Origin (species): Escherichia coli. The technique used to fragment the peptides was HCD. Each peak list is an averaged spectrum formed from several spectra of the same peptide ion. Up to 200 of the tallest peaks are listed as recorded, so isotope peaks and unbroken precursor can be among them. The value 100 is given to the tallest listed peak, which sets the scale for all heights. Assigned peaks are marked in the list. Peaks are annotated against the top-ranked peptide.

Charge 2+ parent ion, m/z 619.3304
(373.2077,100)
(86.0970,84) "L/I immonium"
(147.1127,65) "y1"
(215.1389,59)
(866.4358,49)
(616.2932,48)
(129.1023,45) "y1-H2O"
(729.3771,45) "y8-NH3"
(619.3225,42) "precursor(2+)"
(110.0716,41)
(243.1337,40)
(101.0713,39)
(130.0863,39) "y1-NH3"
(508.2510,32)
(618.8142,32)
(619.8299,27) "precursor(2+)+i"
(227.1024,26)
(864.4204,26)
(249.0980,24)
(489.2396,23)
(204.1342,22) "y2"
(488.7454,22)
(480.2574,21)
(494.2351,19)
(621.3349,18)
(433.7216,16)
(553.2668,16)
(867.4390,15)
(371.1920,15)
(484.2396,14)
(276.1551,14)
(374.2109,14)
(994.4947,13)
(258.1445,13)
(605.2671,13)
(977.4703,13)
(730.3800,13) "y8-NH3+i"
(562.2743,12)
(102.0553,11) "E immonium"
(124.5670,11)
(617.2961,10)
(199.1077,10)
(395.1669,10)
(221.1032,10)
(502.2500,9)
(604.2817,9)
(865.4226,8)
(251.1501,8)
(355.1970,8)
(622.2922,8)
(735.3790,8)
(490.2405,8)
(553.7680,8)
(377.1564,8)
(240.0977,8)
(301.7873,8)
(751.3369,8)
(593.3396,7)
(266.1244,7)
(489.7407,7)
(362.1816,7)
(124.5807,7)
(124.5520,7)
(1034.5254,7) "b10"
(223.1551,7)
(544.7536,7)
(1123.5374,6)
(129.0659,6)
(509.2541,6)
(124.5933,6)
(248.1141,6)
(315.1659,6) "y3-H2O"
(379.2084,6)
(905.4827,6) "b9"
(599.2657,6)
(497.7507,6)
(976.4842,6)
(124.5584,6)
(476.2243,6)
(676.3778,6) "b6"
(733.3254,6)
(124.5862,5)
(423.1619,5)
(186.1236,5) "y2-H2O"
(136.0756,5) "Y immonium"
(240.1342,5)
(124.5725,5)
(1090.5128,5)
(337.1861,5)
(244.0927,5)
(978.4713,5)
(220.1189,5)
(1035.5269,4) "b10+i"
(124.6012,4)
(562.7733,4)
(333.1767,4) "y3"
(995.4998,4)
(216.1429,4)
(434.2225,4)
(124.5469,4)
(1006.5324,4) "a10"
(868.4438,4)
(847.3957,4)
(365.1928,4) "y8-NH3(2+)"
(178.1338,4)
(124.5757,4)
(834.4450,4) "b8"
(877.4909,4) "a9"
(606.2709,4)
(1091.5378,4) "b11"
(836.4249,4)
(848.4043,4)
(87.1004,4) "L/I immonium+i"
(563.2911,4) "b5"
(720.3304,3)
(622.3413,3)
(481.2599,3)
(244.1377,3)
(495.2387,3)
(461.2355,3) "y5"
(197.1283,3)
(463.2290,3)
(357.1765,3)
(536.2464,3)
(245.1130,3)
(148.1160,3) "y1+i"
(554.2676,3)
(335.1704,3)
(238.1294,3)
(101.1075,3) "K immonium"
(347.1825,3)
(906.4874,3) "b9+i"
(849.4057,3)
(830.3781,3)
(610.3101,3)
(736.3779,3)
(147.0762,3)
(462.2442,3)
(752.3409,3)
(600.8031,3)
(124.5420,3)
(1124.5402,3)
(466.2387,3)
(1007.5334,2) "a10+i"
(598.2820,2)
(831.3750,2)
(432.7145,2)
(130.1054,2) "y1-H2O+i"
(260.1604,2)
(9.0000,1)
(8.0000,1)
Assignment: RYTAAITGAEGK (confidence 99%)
Theoretical neutral mass: 1236.6463 Da
Bond coverage: 7 of 11
Source protein: Small ribosomal subunit protein bS6 (rpsF, P02358)
Species: Escherichia coli
Residues whose order the peaks leave open: R1-A5